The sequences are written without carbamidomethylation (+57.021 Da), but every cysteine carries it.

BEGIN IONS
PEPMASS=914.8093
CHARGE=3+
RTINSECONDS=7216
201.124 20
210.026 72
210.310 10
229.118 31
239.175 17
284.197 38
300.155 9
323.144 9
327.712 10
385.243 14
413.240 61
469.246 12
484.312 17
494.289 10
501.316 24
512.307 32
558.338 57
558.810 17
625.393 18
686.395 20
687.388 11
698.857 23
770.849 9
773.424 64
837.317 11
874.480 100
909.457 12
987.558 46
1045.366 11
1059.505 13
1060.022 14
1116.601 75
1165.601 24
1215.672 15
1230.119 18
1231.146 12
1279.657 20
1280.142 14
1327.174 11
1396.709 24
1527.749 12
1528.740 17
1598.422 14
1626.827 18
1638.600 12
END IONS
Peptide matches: {"ALVEVLQNREEDMVELTSQGPTRK": "99%"}
Modified residues: none
Precursor mass error: +1.6 ppm
Matched intensity: 76%
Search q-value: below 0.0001
From protein: Pentacotripeptide-repeat region of PRORP domain-containing protein (LtaPh_2017200, A0A640KET7)
Matched peaks:
int(VE-CO) 201.124
int(VE) 229.118
b(3) 284.197
a(4) 385.243
b(4) 413.240
a(5) 484.312
y(9)²⁺ 494.289
y(4) 501.316
b(5) 512.307
y(5) 558.338
y(10)²⁺ 558.810
b(6) 625.393
y(6) 686.395
b(12)²⁺ 698.857
y(7) 773.424
y(8) 874.480
y(9) 987.558
y(18)²⁺ 1059.505
y(10) 1116.601
y(20)²⁺ 1165.601
y(11) 1215.672
y(21)²⁺ 1230.119
y(22)²⁺ 1279.657
y(23)-H2O²⁺ 1327.174
b(12) 1396.709
b(13) 1527.749
b(13) 13C 1528.740
b(14) 1626.827

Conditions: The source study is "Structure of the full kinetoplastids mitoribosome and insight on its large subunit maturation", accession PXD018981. Species listed for the study: Leishmania tarentolae and Trypanosoma cruzi cruzi. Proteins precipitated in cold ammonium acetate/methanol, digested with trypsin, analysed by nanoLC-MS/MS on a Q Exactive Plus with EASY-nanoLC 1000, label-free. The protease used was trypsin. Note that fragmentation was by HCD.